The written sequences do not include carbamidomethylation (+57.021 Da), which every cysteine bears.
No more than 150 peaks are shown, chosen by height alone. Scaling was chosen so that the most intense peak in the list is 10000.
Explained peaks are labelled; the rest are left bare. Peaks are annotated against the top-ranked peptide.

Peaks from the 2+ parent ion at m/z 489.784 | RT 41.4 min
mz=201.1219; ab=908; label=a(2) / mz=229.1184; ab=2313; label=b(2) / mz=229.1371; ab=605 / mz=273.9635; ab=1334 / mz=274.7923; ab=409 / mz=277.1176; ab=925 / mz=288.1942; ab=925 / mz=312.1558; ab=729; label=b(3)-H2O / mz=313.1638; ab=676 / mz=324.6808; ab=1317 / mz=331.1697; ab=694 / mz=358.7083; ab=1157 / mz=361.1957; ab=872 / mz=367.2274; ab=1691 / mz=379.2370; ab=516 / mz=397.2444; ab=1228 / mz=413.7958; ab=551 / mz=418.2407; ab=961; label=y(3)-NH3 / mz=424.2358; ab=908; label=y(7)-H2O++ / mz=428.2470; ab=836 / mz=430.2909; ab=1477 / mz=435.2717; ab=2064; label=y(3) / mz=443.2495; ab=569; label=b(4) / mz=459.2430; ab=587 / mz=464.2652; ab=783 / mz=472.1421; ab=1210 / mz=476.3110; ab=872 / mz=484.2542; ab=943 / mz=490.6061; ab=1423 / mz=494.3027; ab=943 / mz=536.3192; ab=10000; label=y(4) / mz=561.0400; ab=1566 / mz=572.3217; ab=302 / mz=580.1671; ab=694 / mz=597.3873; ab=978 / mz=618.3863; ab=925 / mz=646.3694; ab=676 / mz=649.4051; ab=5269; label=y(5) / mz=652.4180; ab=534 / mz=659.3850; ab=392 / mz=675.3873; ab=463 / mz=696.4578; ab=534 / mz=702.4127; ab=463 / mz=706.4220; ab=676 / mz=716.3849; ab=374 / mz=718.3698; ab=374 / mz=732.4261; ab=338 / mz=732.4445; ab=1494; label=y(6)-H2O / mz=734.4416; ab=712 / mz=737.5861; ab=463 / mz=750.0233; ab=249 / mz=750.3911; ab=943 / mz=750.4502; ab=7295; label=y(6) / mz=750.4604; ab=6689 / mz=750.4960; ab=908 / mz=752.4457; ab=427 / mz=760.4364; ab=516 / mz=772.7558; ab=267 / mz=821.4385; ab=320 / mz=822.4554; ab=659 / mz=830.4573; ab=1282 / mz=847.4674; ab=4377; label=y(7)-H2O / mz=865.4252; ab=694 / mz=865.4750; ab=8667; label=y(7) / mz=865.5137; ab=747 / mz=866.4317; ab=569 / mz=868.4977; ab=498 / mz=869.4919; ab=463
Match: IDTLTFLR (high)
Modifications: none | Formula: C45H75N11O13 | Explained intensity: 49% | Bonds covered: 5 of 7 | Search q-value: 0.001 | Source protein: NADH-quinone oxidoreductase subunit C (nuoC, Q9A6X2) | Position in protein: 39-46 | Species: Caulobacter vibrioides | Peptide ends: one end was not made by the enzyme | Stretches of unproven order: F6-R8

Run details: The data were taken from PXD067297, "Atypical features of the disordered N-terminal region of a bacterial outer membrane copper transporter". Organism(s): Caulobacter vibrioides NA1000. Conditions of this sample: strain: NA1000; medium: PYE. The peptides come from proteins digested with trypsin. Mass spectrometer: timsTOF Pro.